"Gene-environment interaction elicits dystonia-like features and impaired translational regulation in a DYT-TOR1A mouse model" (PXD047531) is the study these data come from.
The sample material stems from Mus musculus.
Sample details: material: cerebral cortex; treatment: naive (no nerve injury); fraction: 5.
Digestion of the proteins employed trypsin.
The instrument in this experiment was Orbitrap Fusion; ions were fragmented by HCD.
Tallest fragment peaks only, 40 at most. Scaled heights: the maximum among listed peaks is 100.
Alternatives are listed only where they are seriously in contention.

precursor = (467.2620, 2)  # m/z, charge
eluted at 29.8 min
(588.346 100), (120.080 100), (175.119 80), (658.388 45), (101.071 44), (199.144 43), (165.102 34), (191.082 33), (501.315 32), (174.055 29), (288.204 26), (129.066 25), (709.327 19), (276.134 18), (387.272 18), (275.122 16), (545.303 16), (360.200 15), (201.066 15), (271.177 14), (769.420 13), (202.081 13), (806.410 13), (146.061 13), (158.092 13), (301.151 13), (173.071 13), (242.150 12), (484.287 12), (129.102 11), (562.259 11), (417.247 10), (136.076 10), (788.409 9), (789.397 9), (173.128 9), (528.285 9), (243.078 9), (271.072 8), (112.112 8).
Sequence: FQLQIER - fairly confident, 95%
PTMs: none
Elemental formula: C42H68N12O12
Theoretical neutral mass: 932.5080 Da
Share of listed intensity explained: 36%
Bond coverage: 4 of 6
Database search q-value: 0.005
Source protein: Mitochondrial thiamine pyrophosphate carrier (Slc25a19, Q9DAM5)
Neutral mass: 932.509 Da
Identified fragments:
- 101.07: immonium Q
- 120.08: immonium F
- 158.09: y1-NH3
- 175.12: y1
- 276.13: b2
- 417.25: y3
- 545.30: y4
- 658.39: y5
- 769.42: y6-NH3